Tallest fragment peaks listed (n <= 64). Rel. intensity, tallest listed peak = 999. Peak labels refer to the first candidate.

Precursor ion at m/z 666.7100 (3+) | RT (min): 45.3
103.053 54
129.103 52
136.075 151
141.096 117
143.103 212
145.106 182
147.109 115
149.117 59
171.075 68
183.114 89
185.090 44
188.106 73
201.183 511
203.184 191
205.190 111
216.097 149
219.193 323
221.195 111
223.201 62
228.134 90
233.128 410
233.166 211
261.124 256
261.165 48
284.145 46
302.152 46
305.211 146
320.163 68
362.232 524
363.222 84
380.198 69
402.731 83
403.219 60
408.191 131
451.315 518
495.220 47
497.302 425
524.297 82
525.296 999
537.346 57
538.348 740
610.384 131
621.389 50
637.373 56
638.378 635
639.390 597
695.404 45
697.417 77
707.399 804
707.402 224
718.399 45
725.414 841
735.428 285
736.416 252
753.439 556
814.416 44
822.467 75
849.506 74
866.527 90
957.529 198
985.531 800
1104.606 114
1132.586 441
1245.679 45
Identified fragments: 136.075 (imm. Y), 185.090 (int(SP)), 216.097 (int(NT)), 228.134 (int(IN)), 233.128 (int(PY-CO)), 261.124 (int(PY)), 261.165 (y_2-NH3++), 305.211 (intact tag), 362.232 (b_1), 408.191 (int(PYF)), 451.315 (y_1), 495.220 (int(SPYF)), 497.302 (a_2), 525.296 (b_2), 538.348 (y_2), 610.384 (a_3), 621.389 (y_3-H2O), 638.378 (b_3), 639.390 (y_3), 697.417 (a_4), 707.402 (b_4-H2O), 725.414 (b_4), 735.428 (y_4-H2O), 736.416 (y_4-NH3), 753.439 (y_4), 822.467 (b_5), 849.506 (y_5-NH3), 866.527 (y_5), 957.529 (a_6), 985.531 (b_6), 1104.606 (a_7), 1132.586 (b_7), 1245.679 (b_8)
Suggested sequence: [+304.2054]-GYISPYFINTSK[+304.2054]
Posterior probability: 0.99
PTMs: an iTRAQ 8-plex tag on the N-terminus and an iTRAQ 8-plex tag on K12 | Molecular formula: C80[13C]14H144N20[15N]2O25 | Monoisotopic mass: 1997.1083 Da | Error: -0.1 ppm | Share of listed intensity explained: 71% | Backbone bonds with an ion: 11 of 11 | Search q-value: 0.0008 | From protein: 60 kDa heat shock protein, mitochondrial (HSPD1, P10809) | Location: 222-233 | Protein's organism: Homo sapiens | Precursor neutral mass: 1997.108 Da | Residues whose order the peaks leave open: none

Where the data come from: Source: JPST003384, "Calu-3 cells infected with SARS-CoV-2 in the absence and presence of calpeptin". The sample under study is from Homo sapiens. Cell lysate proteins digested and fractionated (apparently cation exchange, CEX fractions); 85 min LC gradient on a TripleTOF 5600. Experimental condition: strain: Calu-3; material: cells. Proteins were cut into peptides with trypsin. Instrument: TripleTOF 5600.